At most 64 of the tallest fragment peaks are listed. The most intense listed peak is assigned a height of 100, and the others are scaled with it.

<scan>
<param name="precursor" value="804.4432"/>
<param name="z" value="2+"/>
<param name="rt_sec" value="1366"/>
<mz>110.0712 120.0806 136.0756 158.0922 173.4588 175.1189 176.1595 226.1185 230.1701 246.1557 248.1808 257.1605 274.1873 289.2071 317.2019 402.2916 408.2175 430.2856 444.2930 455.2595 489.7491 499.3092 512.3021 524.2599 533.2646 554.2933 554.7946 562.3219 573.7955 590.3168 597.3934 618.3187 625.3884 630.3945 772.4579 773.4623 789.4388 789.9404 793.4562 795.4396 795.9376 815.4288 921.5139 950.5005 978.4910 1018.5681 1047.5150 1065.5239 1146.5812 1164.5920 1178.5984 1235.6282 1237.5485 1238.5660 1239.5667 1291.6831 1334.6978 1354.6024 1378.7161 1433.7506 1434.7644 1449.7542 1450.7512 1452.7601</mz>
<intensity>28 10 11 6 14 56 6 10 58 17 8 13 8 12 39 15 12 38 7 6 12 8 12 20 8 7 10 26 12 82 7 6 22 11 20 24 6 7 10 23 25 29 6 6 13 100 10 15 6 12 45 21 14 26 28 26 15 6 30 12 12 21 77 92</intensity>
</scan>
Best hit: [+229.1629]-SLC[+57.0215]PQYSVAVVR
Assignment confidence: 0.99
Also possible: none
Modifications: a TMT 6/10/11-plex tag on the N-terminus and carbamidomethylation on C3
Formula: C68[13C]4H119N18[15N]O20S
Calculated monoisotopic mass: 1606.8704 Da
Precursor error: +0.9 ppm
Intensity explained: 56%
From protein: Radial spoke head protein 6 homolog A (RSPH6A, Q9H0K4)
Residues: 614-625
Species: Homo sapiens
Observed mass: 1606.872 Da
Termini: one end was not made by the enzyme
Order taken from the database: none
Fragment annotation: 136.0756 Y immonium, 158.0922 y1-NH3, 175.1189 y1, 226.1185 int PQ, 230.1701 cleaved tag, 257.1605 y2-NH3, 274.1873 y2, 289.2071 a1, 317.2019 b1, 402.2916 a2, 430.2856 b2, 444.2930 y4, 562.3219 a3, 590.3168 b3, 630.3945 y6, 793.4562 y7, 795.4396 precursor-H2O²⁺, 795.9376 precursor-H2O²⁺ M+1, 815.4288 b5, 921.5139 y8, 950.5005 a6, 978.4910 b6, 1018.5681 y9, 1047.5150 b7-H2O, 1065.5239 b7, 1146.5812 b8-H2O, 1164.5920 b8, 1178.5984 y10, 1235.6282 b9, 1291.6831 y11, 1334.6978 b10

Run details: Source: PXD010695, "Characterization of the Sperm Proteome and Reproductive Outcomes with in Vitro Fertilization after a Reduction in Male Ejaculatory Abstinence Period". Taxon: Homo sapiens. Recorded for this sample: material: sperm from semen; clinical group: normal. enzyme=trypsin. How were the spectra acquired? On Orbitrap Fusion, using HCD.